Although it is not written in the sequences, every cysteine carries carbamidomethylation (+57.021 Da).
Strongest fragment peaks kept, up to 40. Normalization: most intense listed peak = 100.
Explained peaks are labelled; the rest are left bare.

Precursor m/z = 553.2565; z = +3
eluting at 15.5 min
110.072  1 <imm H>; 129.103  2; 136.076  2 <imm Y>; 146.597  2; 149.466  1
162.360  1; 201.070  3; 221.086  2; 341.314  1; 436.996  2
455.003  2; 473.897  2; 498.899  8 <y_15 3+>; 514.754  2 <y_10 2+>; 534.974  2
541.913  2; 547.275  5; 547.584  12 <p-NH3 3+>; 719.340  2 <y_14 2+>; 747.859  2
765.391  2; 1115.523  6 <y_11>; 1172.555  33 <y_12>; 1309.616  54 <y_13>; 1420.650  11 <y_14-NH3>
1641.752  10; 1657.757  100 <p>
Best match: YGQHGSGSRQSSGHGR
P(correct): 90%
PTMs: none
Theoretical neutral mass: 1656.7465 Da
Intensity explained: 85%
Bonds covered: 6 of 15
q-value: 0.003
From protein: Hornerin (HRNR, Q86YZ3)
Order taken from the database: G7-R16

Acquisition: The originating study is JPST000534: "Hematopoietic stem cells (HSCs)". Derived from Mus musculus. Sample details: material: hematopoietic stem cells. enzyme=trypsin. The instrument in this experiment was Orbitrap Fusion Lumos.